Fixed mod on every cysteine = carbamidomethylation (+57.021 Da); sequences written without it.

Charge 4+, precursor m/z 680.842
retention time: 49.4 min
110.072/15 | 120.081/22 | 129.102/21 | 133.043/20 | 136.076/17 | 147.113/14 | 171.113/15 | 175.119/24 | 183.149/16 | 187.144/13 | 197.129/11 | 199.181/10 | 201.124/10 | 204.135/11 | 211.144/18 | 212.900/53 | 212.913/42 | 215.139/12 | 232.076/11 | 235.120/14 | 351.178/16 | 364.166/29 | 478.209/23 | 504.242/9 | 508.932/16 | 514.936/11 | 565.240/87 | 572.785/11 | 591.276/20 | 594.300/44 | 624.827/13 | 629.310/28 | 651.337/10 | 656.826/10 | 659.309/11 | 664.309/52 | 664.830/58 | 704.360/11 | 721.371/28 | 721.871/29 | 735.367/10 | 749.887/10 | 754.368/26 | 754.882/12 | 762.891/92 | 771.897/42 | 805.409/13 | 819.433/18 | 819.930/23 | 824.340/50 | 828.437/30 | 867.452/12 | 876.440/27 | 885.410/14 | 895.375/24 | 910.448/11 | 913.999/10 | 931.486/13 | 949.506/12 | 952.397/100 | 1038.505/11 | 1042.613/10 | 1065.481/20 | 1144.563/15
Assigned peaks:
m/z 147.113: y1 +K
m/z 204.135: y2 +G
m/z 364.166: y3 +C
m/z 478.209: y4 +N
m/z 565.240: y5 +S
m/z 664.309: y6 +V
m/z 824.340: y7 +C
m/z 895.375: y8 +A
m/z 952.397: y9 +G
m/z 1065.481: y10 +L
m/z 351.178: b3 +VNH
m/z 594.300: b5 +KD
m/z 629.310: b11^2+
m/z 664.830: b12^2+ +A
m/z 721.371: b13^2+ +L
m/z 771.897: b14^2+ +T
m/z 514.936: b14^3+
m/z 828.437: b15^2+ +L
m/z 129.102: y1-18
m/z 910.448: b8-17
m/z 762.891: b14-18^2+
m/z 819.433: b15-18^2+
m/z 819.930: b15-17^2+
m/z 171.113: internal VA
m/z 187.144: internal LT-28
m/z 197.129: internal LT-18
m/z 215.139: internal LT
m/z 232.076: internal AC
m/z 235.120: internal PH
m/z 110.072: imm. H
m/z 133.043: imm. C(cam)
m/z 721.871: b13^2+ iso1
Proposed peptide: VNHKDPHVAMQALTLLGACVSNCGK (prob. 99%)
Elemental formula: C114H190N36O35S3
Backbone bonds with an ion: 16 of 24
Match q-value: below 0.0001
Neutral mass: 2719.339 Da
Residues the ladder does not order: V1-H3, K4-D5, P6-Q11

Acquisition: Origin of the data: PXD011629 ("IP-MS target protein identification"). Recorded for this sample: material: SDS-PAGE gel band of immunoprecipitate; treatment: immunoprecipitation with monoclonal antibody; extract: antibody pull-down, in-gel digest. The protease here was trypsin. Fragmentation method: HCD.